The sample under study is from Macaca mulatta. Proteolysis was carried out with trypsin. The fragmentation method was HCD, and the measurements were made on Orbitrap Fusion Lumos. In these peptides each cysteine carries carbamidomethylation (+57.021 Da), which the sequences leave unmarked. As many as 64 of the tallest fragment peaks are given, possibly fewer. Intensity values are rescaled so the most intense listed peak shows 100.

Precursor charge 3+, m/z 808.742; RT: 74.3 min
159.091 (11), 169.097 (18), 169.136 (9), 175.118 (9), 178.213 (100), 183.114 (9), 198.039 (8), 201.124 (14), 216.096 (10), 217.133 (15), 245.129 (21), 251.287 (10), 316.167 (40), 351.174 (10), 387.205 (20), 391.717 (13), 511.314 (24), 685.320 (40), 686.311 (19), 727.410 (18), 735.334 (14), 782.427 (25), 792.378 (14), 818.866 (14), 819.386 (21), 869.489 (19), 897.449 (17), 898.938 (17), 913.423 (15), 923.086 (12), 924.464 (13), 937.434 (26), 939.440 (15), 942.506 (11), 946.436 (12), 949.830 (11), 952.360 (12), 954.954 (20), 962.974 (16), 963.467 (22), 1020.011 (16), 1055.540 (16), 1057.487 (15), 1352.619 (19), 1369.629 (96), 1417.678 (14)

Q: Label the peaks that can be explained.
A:
| m/z | ion |
|---|---|
| 511.314 | y4 |
| 782.427 | y7 |
| 391.717 | y7^2+ |
| 897.449 | y8 |
| 1057.487 | y9 |
| 1369.629 | y12 |
| 685.320 | y12^2+ |
| 792.378 | y14^2+ |
| 898.938 | y16^2+ |
| 962.974 | y17^2+ |
| 169.097 | b2 |
| 316.167 | b3 |
| 387.205 | b4 |
| 727.410 | b7 |
| 942.506 | b9 |
| 1352.619 | y12-NH3 |
| 216.096 | int NT |
| 217.133 | int PF-CO |
| 245.129 | int PF |
| 963.467 | y17^2+ iso1 |

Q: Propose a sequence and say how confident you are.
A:
1) APFALQVNTLPTNCDGVDAHRK: near certain

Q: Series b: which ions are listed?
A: b2, b3, b4, b7 and b9.

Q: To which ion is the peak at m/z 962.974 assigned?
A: Ion y17^2+ is the peak at m/z 962.974: the last 17 residues (QVNTLPTNCDGVDAHRK), charge 2+.

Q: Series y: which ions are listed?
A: y4, y7, y8, y9, y12, y14, y16 and y17.

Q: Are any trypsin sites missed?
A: After R21; 1 in total.